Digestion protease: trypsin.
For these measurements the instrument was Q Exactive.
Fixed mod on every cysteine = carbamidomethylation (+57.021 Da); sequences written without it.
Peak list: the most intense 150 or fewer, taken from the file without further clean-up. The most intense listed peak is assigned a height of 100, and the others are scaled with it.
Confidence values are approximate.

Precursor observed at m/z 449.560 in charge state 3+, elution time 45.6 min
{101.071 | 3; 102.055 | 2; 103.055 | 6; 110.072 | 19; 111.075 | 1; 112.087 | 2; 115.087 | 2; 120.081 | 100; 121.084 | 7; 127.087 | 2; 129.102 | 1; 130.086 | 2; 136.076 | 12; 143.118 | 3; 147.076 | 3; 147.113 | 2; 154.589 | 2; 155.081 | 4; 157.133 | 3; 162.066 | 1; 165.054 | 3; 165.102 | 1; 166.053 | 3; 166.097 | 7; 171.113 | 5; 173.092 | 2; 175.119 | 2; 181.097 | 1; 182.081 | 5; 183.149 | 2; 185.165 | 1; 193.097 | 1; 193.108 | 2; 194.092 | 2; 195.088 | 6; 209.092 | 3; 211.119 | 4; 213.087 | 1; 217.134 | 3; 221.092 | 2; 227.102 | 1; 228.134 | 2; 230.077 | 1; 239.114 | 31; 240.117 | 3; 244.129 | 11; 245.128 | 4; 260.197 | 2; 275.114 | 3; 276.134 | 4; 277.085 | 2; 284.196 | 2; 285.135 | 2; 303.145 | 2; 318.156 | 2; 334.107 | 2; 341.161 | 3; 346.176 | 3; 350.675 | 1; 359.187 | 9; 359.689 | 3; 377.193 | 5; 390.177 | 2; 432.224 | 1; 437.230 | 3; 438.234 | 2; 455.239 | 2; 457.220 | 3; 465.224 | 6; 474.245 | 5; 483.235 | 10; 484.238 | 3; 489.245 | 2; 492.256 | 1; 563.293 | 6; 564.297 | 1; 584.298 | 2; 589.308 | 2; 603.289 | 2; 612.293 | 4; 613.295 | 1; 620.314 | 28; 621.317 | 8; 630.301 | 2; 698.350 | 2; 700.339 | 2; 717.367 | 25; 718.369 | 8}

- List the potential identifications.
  {"HTPFFPGYRPQ": "99%"}

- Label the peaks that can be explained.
  101.071 Imm-Q | 110.072 Imm-H | 111.075 Imm-H isotope | 112.087 Imm-R-NH3 | 120.081 Imm-F | 121.084 Imm-F isotope | 127.087 int PG-CO | 136.076 Imm-Y | 147.076 y1 | 155.081 int PG | 193.097 int GY-CO | 211.119 a2 | 217.134 int PF-CO | 221.092 int GY | 227.102 y2-NH3 | 239.114 b2 | 240.117 b2 isotope | 244.129 y2 | 245.128 int PF | 318.156 b3-H2O | 346.176 int TPF | 350.675 y6-NH3^2 | 359.187 y6^2 | 359.689 y6^2 isotope | 377.193 int GYR | 455.239 a4 | 465.224 b4-H2O | 474.245 int PGYR | 483.235 b4 | 484.238 b4 isotope | 489.245 int PFFP | 563.293 y4 | 564.297 y4 isotope | 603.289 y5-NH3 | 612.293 b5-H2O | 613.295 b5-H2O isotope | 620.314 y5 | 621.317 y5 isotope | 630.301 b5 | 700.339 y6-NH3 | 717.367 y6 | 718.369 y6 isotope

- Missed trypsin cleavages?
  Missed sites: 0.

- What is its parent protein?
  Elongation factor Tu (tuf, P33171), residues 330 to 340.

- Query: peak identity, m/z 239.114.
  The signal at m/z 239.114 is annotated b2: the first 2 residues (HT), charge 1+.